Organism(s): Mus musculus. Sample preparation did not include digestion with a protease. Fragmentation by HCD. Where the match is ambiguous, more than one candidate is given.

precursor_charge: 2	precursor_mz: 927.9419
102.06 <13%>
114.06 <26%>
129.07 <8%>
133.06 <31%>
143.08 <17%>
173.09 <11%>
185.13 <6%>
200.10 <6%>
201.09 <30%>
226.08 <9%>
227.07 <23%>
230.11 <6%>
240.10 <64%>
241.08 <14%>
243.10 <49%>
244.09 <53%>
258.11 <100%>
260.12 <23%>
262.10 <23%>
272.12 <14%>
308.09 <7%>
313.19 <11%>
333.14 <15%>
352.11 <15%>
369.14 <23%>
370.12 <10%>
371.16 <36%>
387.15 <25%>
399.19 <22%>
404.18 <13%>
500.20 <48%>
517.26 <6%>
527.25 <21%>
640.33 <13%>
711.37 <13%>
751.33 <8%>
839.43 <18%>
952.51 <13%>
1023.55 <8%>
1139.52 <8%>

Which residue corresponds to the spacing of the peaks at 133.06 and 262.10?
That is a gap of 129.04, so it matches glutamate (E) (residue mass 129.04).

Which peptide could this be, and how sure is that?
1. [+42.0106]-AEQEPTAEQLAQIAAEN 99%

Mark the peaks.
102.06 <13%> Imm-E
114.06 <26%> b1
129.07 <8%> n/a
133.06 <31%> y1
143.08 <17%> n/a
173.09 <11%> n/a
185.13 <6%> n/a
200.10 <6%> n/a
201.09 <30%> n/a
226.08 <9%> n/a
227.07 <23%> n/a
230.11 <6%> n/a
240.10 <64%> n/a
241.08 <14%> n/a
243.10 <49%> b2
244.09 <53%> y2-H2O
258.11 <100%> n/a
260.12 <23%> n/a
262.10 <23%> y2
272.12 <14%> int. AAE
308.09 <7%> n/a
313.19 <11%> int. QLA
333.14 <15%> y3
352.11 <15%> n/a
369.14 <23%> n/a
370.12 <10%> n/a
371.16 <36%> b3
387.15 <25%> y4-NH3
399.19 <22%> int. EPTA
404.18 <13%> y4
500.20 <48%> b4
517.26 <6%> y5
527.25 <21%> int. PTAEQ
640.33 <13%> int. PTAEQL
711.37 <13%> n/a
751.33 <8%> b7-H2O
839.43 <18%> n/a
952.51 <13%> n/a
1023.55 <8%> n/a
1139.52 <8%> b10